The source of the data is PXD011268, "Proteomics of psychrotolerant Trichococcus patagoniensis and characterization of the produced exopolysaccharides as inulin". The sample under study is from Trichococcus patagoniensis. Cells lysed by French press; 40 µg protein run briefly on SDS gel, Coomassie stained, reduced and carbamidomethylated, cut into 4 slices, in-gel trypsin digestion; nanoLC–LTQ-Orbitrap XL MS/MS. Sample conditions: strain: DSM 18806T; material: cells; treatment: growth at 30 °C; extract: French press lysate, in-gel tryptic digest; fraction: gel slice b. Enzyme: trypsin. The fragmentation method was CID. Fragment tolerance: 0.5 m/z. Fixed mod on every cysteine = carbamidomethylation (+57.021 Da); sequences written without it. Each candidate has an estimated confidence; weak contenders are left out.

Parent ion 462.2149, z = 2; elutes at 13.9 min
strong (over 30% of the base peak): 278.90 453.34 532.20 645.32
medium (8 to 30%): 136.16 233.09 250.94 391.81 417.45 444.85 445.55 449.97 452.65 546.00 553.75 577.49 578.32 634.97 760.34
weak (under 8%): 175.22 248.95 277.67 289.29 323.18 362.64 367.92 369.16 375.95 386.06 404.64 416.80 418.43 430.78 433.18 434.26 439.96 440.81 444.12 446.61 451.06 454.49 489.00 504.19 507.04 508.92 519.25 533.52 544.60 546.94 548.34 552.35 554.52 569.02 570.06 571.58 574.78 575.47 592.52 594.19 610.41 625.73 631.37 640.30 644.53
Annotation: 250.94 -> a2, 278.90 -> b2, 391.81 -> b3, 453.34 -> p-H2O++, 489.00 -> b4-H2O, 507.04 -> b4, 532.20 -> y4, 634.97 -> b5, 645.32 -> y5, 760.34 -> y6
Suggested sequence: YDLDQNR
Confidence: very high, 99%
Mods: none; Formula: C38H58N12O15; Calculated monoisotopic mass: 922.4145 Da; Precursor mass error: +0.9 ppm; Intensity explained: 51%; Backbone bonds with an ion: 5 of 6; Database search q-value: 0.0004; Species: Trichococcus patagoniensis